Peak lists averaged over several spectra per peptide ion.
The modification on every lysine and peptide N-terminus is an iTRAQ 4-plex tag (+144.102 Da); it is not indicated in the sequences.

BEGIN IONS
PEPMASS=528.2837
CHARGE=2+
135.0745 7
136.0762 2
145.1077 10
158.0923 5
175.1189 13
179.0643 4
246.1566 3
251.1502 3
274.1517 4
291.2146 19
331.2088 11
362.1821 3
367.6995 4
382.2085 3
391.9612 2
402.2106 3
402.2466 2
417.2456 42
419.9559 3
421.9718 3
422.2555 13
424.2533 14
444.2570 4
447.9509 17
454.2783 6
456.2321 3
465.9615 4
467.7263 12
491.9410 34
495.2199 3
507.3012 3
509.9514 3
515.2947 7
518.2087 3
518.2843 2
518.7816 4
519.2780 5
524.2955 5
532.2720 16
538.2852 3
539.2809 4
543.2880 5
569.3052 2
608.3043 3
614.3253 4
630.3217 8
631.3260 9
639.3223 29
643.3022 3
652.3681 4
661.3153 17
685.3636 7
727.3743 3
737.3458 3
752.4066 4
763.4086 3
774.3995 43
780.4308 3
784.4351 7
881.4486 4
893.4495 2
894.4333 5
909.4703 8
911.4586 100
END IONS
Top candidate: HLEDLER, 0.99
Chemical formula: C42[13C]3H74N13[15N]O15; Calculated monoisotopic mass: 1054.5529 Da; Bonds covered: 6 of 6; Stretches of unproven order: none
Peak assignments:
175.12,y1
417.25,y3
532.27,y4
661.32,y5
774.40,y6
524.30,b3
639.32,b4
752.41,b5
881.45,b6
158.09,y1-NH3
643.30,y5-H2O
367.70,b5-H2O++
519.28,p-H2O++
145.11,whole tag

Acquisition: The sample is from Plasmodium falciparum. The data were collected using HCD fragmentation.